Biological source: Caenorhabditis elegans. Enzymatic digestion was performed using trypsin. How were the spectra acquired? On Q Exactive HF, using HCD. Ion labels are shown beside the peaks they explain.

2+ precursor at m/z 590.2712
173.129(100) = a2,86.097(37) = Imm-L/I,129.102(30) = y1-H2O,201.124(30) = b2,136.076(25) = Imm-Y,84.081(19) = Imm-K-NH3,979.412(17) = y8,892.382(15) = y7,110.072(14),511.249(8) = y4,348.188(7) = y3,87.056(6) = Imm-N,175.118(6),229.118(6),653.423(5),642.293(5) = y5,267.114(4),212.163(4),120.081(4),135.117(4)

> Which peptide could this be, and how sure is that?
  SLSSYMYSNK (99%)

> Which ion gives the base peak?
Assignment for m/z 173.129: a2, i.e. the first 2 residues (SL), charge 1+, minus CO.

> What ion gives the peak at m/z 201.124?
m/z 201.124 is b2: the first 2 residues (SL), charge 1+.